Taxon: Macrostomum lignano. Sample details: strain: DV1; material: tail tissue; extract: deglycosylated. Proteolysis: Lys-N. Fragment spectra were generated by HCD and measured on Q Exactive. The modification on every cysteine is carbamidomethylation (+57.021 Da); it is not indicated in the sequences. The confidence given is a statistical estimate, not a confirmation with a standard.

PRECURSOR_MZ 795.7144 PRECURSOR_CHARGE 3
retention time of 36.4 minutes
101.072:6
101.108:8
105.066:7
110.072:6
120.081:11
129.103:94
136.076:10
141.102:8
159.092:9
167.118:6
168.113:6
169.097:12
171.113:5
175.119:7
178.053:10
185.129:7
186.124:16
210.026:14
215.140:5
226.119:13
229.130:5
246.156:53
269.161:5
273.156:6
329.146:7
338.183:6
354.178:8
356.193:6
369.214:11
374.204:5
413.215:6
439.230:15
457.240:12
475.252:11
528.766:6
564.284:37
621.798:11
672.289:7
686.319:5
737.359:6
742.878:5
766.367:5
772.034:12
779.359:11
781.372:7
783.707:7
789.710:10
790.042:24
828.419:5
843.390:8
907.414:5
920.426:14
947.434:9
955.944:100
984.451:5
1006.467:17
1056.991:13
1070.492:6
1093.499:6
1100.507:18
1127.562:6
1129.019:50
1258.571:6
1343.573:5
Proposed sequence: KGSTTPQQWEDFSRYNVDRA - 0.99
Chemical formula: C103H153N31O35 | Calculated mass: 2384.1145 Da | Matched intensity: 65% | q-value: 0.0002 | Residues the ladder does not order: F12-R14, Y15-D18, R19-A20
Assigned peaks:
101.072:6 = imm Q
101.108:8 = a1
105.066:7 = ?
110.072:6 = ?
120.081:11 = imm F
129.103:94 = ?
136.076:10 = imm Y
141.102:8 = ?
159.092:9 = imm W
167.118:6 = ?
168.113:6 = b2-H2O
169.097:12 = b2-NH3
171.113:5 = ?
175.119:7 = ?
178.053:10 = ?
185.129:7 = ?
186.124:16 = b2
210.026:14 = ?
215.140:5 = ?
226.119:13 = int. PQ
229.130:5 = y2-NH3
246.156:53 = y2
269.161:5 = ?
273.156:6 = b3
329.146:7 = int. NVD
338.183:6 = ?
354.178:8 = int. PQQ
356.193:6 = b4-H2O
369.214:11 = ?
374.204:5 = b4
413.215:6 = ?
439.230:15 = ?
457.240:12 = b5-H2O
475.252:11 = b5
528.766:6 = ?
564.284:37 = y9²⁺
621.798:11 = y10²⁺
672.289:7 = ?
686.319:5 = y11²⁺
737.359:6 = y6
742.878:5 = ?
766.367:5 = ?
772.034:12 = ?
779.359:11 = y12²⁺
781.372:7 = ?
783.707:7 = ?
789.710:10 = parent-H2O³⁺
790.042:24 = parent-NH3³⁺
828.419:5 = b8
843.390:8 = y13²⁺
907.414:5 = y14²⁺
920.426:14 = ?
947.434:9 = y15-NH3²⁺
955.944:100 = y15²⁺
984.451:5 = ?
1006.467:17 = y16²⁺
1056.991:13 = y17²⁺
1070.492:6 = b18²⁺
1093.499:6 = ?
1100.507:18 = y18²⁺
1127.562:6 = y9
1129.019:50 = y19²⁺
1258.571:6 = b11
1343.573:5 = ?